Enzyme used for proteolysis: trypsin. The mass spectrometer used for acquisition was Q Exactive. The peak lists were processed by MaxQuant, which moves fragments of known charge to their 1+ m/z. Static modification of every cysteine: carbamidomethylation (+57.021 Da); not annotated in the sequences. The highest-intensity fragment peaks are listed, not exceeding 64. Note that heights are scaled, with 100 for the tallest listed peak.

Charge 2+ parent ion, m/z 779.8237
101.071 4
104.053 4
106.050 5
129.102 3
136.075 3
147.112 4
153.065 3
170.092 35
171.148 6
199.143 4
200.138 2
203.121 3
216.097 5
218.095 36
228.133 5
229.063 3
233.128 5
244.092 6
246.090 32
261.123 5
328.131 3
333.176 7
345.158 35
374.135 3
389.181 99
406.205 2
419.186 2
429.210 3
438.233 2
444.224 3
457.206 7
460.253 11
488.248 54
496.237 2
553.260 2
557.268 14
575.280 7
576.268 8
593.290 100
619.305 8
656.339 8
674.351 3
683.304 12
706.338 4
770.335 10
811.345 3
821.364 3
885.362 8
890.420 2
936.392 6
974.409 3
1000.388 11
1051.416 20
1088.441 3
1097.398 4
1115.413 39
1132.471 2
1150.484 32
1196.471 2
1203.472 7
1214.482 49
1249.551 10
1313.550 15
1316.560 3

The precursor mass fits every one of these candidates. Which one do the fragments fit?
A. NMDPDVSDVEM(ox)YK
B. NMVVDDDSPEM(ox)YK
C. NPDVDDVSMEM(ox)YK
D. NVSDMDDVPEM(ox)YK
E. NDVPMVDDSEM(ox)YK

B
Matched b and y ions per candidate: 4 for A, 12 for B, 2 for C, 3 for D and 2 for E.

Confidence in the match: 99%
Explained peaks: 104.053 is immonium M | 129.102 is y1-H2O | 136.075 is immonium Y | 147.112 is y1 | 218.095 is a2 | 229.063 is b2-NH3 | 246.090 is b2 | 328.131 is b3-NH3 | 345.158 is b3 | 374.135 is internal PEM(ox) | 444.224 is b4 | 457.206 is y3 | 619.305 is y5-CH4SO | 683.304 is y5 | 706.338 is y6-CH4SO | 770.335 is y6 | 821.364 is y7-CH4SO | 885.362 is y7 | 936.392 is y8-CH4SO | 1000.388 is y8 | 1051.416 is y9-CH4SO | 1097.398 is y9-H2O | 1115.413 is y9 | 1150.484 is y10-CH4SO | 1196.471 is y10-H2O | 1214.482 is y10 | 1249.551 is y11-CH4SO | 1313.550 is y11